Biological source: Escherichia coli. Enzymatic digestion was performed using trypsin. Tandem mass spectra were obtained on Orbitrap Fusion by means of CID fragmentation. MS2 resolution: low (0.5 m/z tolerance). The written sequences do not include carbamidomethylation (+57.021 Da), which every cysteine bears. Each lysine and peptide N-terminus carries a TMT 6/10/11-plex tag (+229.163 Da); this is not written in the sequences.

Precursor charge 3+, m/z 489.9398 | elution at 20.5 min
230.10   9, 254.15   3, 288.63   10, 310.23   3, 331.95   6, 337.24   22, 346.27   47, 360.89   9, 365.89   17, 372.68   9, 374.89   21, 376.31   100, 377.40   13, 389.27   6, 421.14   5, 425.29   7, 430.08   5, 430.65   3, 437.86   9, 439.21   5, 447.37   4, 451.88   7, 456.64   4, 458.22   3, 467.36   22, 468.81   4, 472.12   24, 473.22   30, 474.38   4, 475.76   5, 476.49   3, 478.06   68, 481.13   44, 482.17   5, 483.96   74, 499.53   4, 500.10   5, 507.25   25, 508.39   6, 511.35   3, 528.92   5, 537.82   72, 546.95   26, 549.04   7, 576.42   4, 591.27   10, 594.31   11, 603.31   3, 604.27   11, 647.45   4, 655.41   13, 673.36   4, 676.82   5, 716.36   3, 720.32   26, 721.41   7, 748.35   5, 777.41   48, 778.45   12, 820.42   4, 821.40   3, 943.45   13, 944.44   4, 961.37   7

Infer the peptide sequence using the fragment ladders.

For the precursor at m/z 489.9398 in charge state 3+, the neutral mass is 1466.798 Da.

The y-ion series, read from the C-terminus, with a start of 19.018 (water plus a proton):
y1 376.31: +357.29 = K(+229.16)
y2 507.25: +130.94 = M
y3 594.31: +87.06 = S
y5 748.35: +154.04 = maybe G + P; order not shown
Taking the last y ion from MH+ leaves 719.45 = a gap of unknown composition

Reading the b ions from the N-terminus, with a proton (1.007) as the start:
b? 591.27: +590.26 = a gap of unknown composition
b? 720.32: +129.05 = E
b? 777.41: +57.09 = G
b? 961.37: +183.96 = maybe A + L/I, or P + S; order not shown
Difference between MH+ less water and the last b ion: 488.42 = maybe K(+229.16) + M; order not shown

The complement of y 594.31 lies 97.09 from b 777.41: P

That gives <590.26>EGPSMK; these steps do not settle the rest.

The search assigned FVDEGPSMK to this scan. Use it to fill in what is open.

- [TMT6plex]-FVD: calculated 590.327, observed 590.26
Its calculated mass is 1466.784 Da, and the precursor gives 1466.798.

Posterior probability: 0.99
What each peak is:
mz,ion
254.15,y(2)++
337.24,y(4)-H2O++
346.27,y(4)++
360.89,b(4)++
365.89,y(5)-H2O++
374.89,y(5)++
376.31,y(1)
377.40,y(1) isotope
389.27,b(5)++
437.86,b(6)++
439.21,y(6)++
458.22,b(2)-H2O
472.12,b(7)-H2O++
481.13,b(7)++
483.96,parent-H2O+++
507.25,y(2)
508.39,y(2) isotope
546.95,b(8)++
591.27,b(3)
594.31,y(3)
673.36,y(4)-H2O
720.32,b(4)
721.41,b(4) isotope
748.35,y(5)
777.41,b(5)
778.45,b(5) isotope
943.45,b(7)-H2O
944.44,b(7)-H2O isotope
961.37,b(7)